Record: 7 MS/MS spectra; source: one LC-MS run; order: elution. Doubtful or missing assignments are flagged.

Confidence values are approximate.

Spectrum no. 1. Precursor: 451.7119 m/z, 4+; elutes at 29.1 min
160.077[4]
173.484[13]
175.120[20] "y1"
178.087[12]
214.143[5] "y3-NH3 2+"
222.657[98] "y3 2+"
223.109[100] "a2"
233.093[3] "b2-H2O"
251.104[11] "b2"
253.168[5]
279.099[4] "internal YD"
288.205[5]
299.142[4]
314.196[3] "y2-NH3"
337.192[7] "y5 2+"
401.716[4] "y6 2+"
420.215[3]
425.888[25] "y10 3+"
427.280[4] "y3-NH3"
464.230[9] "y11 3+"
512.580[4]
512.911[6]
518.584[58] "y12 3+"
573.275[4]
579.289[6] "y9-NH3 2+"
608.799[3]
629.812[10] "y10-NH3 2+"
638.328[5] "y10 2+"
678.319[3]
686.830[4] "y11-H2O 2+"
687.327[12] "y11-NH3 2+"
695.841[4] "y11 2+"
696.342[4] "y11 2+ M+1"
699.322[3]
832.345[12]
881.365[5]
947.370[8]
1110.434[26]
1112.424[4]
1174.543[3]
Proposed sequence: SYYDTSREENDIRR - 95%
Chemical formula: C74H114N24O29
Precursor mass error: +0.1 ppm
Share of listed intensity explained: 76%
Order taken from the database: S1-Y2, T5-E8, N10-D11, I12-R13

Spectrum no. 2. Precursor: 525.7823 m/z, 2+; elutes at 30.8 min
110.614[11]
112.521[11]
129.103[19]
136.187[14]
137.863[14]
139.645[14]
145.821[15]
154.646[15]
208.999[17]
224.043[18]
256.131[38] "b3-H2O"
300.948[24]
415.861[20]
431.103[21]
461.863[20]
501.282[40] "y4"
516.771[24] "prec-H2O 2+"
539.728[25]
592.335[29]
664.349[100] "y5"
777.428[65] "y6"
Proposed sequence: SSVIYTQPR - 85%
Chemical formula: C46H75N13O15
Precursor mass error: -0.5 ppm
Share of listed intensity explained: 48%
Order taken from the database: S1-V3, T6-R9

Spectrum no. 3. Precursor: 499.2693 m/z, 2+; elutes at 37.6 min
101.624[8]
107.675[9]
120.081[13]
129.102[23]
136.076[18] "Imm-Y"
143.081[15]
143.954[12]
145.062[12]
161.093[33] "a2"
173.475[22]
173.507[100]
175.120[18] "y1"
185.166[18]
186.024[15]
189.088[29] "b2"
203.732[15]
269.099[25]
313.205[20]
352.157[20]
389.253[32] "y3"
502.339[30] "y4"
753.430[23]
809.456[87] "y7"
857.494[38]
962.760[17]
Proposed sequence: TSGSYLTIR - 75%

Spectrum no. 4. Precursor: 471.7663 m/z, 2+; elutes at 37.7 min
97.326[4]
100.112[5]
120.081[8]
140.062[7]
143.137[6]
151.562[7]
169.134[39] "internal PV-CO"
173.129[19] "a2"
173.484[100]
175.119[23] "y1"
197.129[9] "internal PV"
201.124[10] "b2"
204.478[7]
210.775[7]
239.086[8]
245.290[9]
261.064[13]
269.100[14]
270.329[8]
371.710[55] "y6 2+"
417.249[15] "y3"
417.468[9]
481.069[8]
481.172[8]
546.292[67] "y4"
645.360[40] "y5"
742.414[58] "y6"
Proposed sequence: ISPVELER - 99%
Chemical formula: C41H71N11O14
Precursor mass error: -0.2 ppm
Share of listed intensity explained: 59%
Order taken from the database: I1-S2, L6-E7

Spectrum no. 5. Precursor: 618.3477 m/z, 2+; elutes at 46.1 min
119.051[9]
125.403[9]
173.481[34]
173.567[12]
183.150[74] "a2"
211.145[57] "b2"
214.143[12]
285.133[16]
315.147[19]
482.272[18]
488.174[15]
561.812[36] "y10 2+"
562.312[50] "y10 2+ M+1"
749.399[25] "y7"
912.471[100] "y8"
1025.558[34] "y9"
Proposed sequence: LPIYTDSVISK - 90%
Chemical formula: C57H94N12O18
Precursor mass error: -0.0 ppm
Share of listed intensity explained: 72%
Order taken from the database: T5-K11

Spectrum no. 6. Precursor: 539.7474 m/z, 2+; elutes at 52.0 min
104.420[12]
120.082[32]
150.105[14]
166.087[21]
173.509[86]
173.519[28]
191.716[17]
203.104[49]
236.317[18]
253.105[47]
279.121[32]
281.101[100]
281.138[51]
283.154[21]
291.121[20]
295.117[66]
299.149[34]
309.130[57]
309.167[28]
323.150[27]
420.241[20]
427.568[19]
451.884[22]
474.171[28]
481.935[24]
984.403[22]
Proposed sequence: unassigned

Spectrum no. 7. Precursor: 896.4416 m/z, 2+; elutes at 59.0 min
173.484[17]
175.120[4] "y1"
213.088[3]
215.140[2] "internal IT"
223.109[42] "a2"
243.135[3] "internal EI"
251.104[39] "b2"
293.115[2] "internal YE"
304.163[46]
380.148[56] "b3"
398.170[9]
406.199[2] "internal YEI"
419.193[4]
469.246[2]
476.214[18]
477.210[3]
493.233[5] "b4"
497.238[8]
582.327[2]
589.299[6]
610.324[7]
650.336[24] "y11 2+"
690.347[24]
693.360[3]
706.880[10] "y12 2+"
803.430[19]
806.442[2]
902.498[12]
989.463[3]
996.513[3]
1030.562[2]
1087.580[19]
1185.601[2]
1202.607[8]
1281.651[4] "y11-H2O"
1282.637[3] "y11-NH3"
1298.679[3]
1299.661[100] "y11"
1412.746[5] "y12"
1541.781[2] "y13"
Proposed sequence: SYEITEVQVVPEDQR - 55%

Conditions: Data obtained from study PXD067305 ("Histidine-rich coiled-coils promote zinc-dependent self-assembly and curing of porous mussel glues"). This one is from Mytilus edulis. The study examines a histidine-rich mussel foot protein (mefp-12) and its role in zinc-dependent assembly and curing of mussel adhesive plaques. Gel bands of mussel glue proteins were analysed by proteomics to identify proteins. Gel bands reduced with DTT, alkylated with iodoacetic acid, trypsin digested; nano-LC on Acclaim PepMap C18, 3 h 2-35% acetonitrile gradient; Orbitrap Fusion, MS1 120,000 resolution, HCD MS2 at top speed. The proteins had been digested by trypsin. The experiment used Orbitrap Fusion as its mass spectrometer.